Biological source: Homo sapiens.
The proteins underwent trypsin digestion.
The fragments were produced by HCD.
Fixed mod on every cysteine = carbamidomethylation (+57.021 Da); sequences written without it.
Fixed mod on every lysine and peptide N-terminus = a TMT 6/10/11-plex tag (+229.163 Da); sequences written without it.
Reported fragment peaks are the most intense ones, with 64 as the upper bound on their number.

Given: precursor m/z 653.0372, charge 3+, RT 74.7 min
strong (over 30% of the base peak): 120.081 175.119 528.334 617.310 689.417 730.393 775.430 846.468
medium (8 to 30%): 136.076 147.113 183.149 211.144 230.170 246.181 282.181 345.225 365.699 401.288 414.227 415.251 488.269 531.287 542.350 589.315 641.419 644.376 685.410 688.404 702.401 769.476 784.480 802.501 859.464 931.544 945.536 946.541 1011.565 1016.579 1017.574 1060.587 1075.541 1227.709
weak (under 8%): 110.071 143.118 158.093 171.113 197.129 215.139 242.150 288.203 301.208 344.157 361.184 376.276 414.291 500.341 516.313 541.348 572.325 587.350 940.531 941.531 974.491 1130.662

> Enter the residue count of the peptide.
16 residues long.

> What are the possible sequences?
NALLQLTDSQIADVAR, confident, 98%

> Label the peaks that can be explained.
158.093 -> y1-NH3, 175.119 -> y1, 230.170 -> tag ion, 345.225 -> y3, 415.251 -> b2, 500.341 -> a3, 528.334 -> b3, 531.287 -> y5, 641.419 -> b4, 644.376 -> y6, 769.476 -> b5, 859.464 -> y8, 974.491 -> y9, 1075.541 -> y10
Further peaks fit a co-eluting peptide: SGNELPLAVASTADLIR (3+, m/z 652.70): 288.203 -> y2, 401.288 -> y3, 488.269 -> b3, 516.313 -> y4, 587.350 -> y5, 617.310 -> b4, 688.404 -> y6, 730.393 -> b5, 775.430 -> y7, 846.468 -> y8, 940.531 -> b7, 945.536 -> y9, 1011.565 -> b8, 1016.579 -> y10